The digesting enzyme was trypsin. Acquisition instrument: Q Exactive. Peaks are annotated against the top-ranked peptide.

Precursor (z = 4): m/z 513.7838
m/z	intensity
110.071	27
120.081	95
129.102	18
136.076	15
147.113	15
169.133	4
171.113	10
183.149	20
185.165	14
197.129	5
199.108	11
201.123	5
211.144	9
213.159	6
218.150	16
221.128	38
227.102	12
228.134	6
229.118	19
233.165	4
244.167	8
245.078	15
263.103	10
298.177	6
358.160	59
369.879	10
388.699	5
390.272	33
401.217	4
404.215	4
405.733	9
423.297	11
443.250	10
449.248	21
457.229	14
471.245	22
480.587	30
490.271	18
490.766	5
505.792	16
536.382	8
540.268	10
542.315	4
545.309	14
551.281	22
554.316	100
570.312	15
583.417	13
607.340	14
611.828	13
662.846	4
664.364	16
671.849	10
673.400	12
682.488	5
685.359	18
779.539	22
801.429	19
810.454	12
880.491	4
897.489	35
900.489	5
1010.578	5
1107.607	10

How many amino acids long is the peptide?
It contains 17 residues.

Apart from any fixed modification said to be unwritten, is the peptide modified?
Negative.

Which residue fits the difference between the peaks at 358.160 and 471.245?
gap=113.085; residue=leucine or isoleucine (L/I); residue mass=113.084

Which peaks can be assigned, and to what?
147.113 -> y1 +K, 673.400 -> y5, 810.454 -> y6 +H, 405.733 -> y6++, 897.489 -> y7 +S, 449.248 -> y7++, 1010.578 -> y8 +L, 505.792 -> y8++, 1107.607 -> y9 +P, 554.316 -> y9++, 369.879 -> y9+++, 611.828 -> y10++ +D, 685.359 -> y11++ +F, 229.118 -> b2 +LD, 358.160 -> b3 +E, 471.245 -> b4 +I, 570.312 -> b5 +V, 129.102 -> y1-H2O, 545.309 -> y9-H2O++, 201.123 -> a2, 443.250 -> a4, 542.315 -> a5, 183.149 -> internal-PL-CO, 185.165 -> internal-IV-CO, 211.144 -> internal-PL, 213.159 -> internal-IV, 245.078 -> internal-DE, 263.103 -> internal-FD, 298.177 -> internal-PLS, 457.229 -> internal-DEIV, 110.071 -> imm. H, 120.081 -> imm. F

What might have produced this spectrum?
{"LDEIVIFDPLSHEQLRK": 0.99}

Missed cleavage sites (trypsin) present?
Missed sites: 1, after R16.